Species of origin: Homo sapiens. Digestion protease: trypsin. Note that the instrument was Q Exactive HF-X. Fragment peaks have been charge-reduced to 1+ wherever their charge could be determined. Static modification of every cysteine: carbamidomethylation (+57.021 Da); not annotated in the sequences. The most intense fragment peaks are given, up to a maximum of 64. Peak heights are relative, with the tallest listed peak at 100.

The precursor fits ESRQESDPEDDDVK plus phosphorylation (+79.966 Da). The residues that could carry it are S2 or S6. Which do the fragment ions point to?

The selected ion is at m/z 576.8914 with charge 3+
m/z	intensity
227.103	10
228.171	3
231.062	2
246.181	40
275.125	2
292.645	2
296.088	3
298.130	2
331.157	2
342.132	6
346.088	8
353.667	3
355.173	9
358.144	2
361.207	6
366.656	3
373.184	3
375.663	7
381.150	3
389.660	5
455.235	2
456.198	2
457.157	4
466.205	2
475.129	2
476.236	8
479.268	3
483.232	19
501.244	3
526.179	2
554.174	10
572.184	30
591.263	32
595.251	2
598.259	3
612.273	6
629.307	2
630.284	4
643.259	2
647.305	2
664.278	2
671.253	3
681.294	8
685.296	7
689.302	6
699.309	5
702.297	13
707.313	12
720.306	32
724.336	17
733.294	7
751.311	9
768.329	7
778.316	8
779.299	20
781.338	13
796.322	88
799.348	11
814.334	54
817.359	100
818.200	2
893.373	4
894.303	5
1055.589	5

The site that agrees with b3 at 373.184, b4 at 501.244 and b5 at 630.284 is S6 and not S2. The location is S6: ESRQES(ph)DPEDDDVK.

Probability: 99%
Explained peaks:
- internal PE, 227.10
- y2-18, 228.17
- internal DD, 231.06
- y2, 246.18
- internal DPE, 342.13
- internal DDD, 346.09
- b3-18, 355.17
- y3, 361.21
- b3, 373.18
- b8-98^2, 456.20
- internal DPED, 457.16
- internal EDDD, 475.13
- y4, 476.24
- b4-18, 483.23
- b4, 501.24
- internal PEDDD, 572.18
- y5, 591.26
- b5-18, 612.27
- b5, 630.28
- internal PEDDDV, 671.25
- b6-98, 699.31
- y6-18, 702.30
- y6, 720.31
- y7-18, 799.35
- b7-98, 814.33
- y7, 817.36
- b7-18, 894.30